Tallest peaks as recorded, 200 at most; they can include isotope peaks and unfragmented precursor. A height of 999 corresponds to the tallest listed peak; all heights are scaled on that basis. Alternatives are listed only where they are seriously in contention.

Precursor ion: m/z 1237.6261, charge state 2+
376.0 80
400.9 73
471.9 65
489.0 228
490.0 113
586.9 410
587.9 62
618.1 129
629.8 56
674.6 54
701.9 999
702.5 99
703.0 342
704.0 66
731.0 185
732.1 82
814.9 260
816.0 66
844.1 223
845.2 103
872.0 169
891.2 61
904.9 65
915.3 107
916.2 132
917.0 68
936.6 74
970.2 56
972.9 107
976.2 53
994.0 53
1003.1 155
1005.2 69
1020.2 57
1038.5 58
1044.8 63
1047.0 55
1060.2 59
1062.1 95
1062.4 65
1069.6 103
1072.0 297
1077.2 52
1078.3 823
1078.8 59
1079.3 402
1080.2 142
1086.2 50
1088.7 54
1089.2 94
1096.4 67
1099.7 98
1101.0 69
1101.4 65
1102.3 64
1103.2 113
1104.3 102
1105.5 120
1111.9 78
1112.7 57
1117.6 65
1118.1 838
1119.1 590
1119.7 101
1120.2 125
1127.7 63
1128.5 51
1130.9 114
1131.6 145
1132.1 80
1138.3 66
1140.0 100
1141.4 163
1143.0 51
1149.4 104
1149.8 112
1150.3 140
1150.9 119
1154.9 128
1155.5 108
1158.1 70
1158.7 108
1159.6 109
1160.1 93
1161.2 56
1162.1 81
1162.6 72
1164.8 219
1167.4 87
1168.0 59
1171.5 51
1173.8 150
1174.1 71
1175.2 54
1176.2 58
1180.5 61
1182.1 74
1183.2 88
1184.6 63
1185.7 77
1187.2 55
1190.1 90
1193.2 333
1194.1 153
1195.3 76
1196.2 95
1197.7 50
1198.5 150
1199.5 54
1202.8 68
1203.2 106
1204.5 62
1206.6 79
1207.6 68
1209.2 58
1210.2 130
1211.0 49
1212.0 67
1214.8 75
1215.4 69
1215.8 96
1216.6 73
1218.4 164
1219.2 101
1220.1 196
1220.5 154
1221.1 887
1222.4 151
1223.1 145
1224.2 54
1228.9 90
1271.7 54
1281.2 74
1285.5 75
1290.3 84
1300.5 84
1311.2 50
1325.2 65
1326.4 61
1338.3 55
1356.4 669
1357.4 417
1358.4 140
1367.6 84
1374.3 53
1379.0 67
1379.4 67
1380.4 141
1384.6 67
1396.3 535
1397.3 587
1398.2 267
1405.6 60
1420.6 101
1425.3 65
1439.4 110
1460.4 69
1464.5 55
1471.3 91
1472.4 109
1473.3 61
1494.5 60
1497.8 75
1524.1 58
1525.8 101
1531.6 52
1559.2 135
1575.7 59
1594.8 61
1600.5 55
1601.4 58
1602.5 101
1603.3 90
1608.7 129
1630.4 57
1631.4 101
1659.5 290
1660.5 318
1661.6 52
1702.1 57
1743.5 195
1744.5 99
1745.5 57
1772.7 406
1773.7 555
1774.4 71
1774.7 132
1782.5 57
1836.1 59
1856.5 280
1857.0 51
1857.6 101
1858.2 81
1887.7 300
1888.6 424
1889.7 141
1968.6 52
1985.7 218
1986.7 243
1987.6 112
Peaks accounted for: 376.0: y1, 489.0: y2, 618.1: y3, 731.0: y4, 915.3: y6, 1078.3: y7, 1356.4: y9, 1471.3: y10, 1602.5: y11, 1659.5: y12, 1772.7: y13, 1887.7: y14, 400.9: b2, 586.9: b4, 701.9: b5, 872.0: b7, 1003.1: b8, 1118.1: b9, 1281.2: b10, 1396.3: b11, 1559.2: b12, 1630.4: b13, 1743.5: b14, 1856.5: b15, 1338.3: y9-H2O, 1379.4: b11-NH3, 1968.6: b16-NH3, 844.1: y5 or a7, 1985.7: b16 or y15-NH3, 587.9: b4 isotope, 732.1: y4 isotope, 1119.1: b9 isotope, 1357.4: y9 isotope, 1397.3: b11 isotope, 1603.3: y11 isotope, 1660.5: y12 isotope, 1744.5: b14 isotope, 1773.7: y13 isotope, 1888.6: y14 isotope
Assignment: (+229.16)-GNAN(+0.98)DIGMDYDYALLELK(+229.16) (possible); else (+229.16)-GN(+0.98)ANDIGMDYDYALLELK(+229.16) (unlikely)
Precursor neutral mass: 2473.238 Da

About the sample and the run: Source organism: Homo sapiens. The sample: material: lens capsule; fraction: 21% acetonitrile elution step. The enzyme used for digestion was trypsin. These are CID spectra acquired on Orbitrap Fusion. MS2 resolution: low (0.5 m/z tolerance).